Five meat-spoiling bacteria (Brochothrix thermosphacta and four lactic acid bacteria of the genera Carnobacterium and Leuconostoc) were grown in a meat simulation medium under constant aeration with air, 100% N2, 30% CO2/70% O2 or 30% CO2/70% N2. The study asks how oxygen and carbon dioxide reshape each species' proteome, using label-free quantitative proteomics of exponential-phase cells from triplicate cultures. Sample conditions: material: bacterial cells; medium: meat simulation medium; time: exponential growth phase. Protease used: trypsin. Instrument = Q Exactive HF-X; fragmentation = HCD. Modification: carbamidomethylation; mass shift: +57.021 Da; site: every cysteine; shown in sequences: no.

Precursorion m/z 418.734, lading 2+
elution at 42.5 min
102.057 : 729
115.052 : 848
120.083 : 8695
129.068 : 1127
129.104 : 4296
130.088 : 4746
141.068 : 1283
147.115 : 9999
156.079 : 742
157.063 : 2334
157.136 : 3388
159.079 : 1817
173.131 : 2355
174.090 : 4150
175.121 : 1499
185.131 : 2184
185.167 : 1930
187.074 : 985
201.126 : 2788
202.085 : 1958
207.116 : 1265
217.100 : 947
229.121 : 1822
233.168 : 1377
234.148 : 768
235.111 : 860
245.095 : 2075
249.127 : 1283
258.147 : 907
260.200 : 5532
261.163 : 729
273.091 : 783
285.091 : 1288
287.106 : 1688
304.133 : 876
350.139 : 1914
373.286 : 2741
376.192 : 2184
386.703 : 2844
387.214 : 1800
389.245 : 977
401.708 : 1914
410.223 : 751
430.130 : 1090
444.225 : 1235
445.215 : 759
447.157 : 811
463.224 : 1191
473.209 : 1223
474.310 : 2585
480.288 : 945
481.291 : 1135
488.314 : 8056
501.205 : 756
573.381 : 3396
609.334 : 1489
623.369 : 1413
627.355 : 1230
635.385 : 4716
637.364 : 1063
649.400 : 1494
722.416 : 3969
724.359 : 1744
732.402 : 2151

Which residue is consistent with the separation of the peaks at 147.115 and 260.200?
The step is 113.085; leucine or isoleucine (L/I) has residue mass 113.084 and matches it.

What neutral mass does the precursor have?
In daltons, 835.453, from (m/z − 1.00728) × 2.

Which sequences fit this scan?
NSFDIIK
Assignment confidence: secure

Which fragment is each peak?
* 120.083 = immonium F
* 129.104 = y1-H2O+
* 130.088 = y1-NH3+
* 147.115 = y1+
* 174.090 = a2+
* 201.126 = DI-CO internal
* 202.085 = b2+
* 207.116 = SF-CO internal
* 217.100 = SF-H2O internal
* 229.121 = DI internal
* 235.111 = SF internal
* 260.200 = y2+
* 350.139 = SFD internal
* 373.286 = y3+
* 376.192 = FDI internal
* 410.223 = precursor-NH3++
* 447.157 = b4-NH3+
* 463.224 = SFDI internal
* 488.314 = y4+
* 635.385 = y5+
* 722.416 = y6+

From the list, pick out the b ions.
b2.

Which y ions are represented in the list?
y1, y2, y3, y4, y5 and y6.

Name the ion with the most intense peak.
The peak at m/z 147.115 is assigned to y1+, which represents the last residue (K), charge 1+.

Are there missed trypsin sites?
Missed cleavages: none.